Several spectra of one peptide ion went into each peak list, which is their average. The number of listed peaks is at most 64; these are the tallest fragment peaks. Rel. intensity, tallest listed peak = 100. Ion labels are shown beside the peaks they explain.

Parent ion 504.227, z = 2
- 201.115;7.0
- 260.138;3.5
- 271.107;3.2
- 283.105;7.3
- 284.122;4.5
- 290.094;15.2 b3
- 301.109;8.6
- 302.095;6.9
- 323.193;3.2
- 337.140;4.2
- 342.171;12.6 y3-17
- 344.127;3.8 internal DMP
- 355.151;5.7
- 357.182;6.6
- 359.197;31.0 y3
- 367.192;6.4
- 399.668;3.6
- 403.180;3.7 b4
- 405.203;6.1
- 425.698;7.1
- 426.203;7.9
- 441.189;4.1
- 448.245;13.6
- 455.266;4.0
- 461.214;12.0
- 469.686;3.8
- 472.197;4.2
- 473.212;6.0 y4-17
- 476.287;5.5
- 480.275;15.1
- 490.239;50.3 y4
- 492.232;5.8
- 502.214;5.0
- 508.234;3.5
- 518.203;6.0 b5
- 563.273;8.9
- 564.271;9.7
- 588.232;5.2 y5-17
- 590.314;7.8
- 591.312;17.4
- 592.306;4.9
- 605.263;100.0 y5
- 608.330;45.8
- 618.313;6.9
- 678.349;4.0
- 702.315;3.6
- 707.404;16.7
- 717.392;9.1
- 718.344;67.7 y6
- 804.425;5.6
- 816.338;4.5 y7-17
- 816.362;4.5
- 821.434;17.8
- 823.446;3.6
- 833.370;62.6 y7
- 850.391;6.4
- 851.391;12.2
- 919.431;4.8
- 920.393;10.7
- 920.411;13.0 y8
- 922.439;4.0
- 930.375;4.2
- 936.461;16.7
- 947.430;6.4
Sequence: SSDLDMPSR
ID confidence: secure
Competing matches: nothing close
Modified residues: none | Theoretical neutral mass: 1006.4390 Da | Intensity explained: 49% | Backbone bonds with an ion: 6 of 8 | Order not fixed by the main ion series: P7-R9

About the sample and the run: The sample originates from Zea mays. The technique used to fragment the peptides was CID.